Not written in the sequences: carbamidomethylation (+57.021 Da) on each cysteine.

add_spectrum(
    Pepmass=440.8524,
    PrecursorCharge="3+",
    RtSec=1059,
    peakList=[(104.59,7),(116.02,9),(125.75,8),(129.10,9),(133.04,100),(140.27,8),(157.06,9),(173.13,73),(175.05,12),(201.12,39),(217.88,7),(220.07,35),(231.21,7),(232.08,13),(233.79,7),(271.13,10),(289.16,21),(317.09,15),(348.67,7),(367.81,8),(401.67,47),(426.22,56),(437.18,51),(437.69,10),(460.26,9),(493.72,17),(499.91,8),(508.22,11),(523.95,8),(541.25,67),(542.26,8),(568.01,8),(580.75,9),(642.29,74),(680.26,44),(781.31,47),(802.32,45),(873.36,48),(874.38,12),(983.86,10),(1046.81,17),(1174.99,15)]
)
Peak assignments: 289.16 -> y2+, 426.22 -> y3+, 541.25 -> y4+, 271.13 -> y4++, 642.29 -> y5+, 802.32 -> y6+, 401.67 -> y6++, 873.36 -> y7+, 437.18 -> y7++, 493.72 -> y8++, 580.75 -> y10++, 317.09 -> b3-H2O+, 133.04 -> a1+, 220.07 -> a2+, 173.13 -> int. SL-CO, 201.12 -> int. SL, 232.08 -> int. AC
Sequence: CSSLACTN[+0.9840]HNR
Match probability: 0.99
Molecular formula: C49H81N19O20S2; Explained intensity: 70%; Cleavages seen: 8 of 10; Neutral mass: 1319.535 Da

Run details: organism=Homo sapiens. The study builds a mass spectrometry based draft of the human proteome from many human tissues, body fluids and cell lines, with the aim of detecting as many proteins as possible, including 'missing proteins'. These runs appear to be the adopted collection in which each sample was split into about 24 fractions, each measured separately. The experiment used HCD for fragmentation.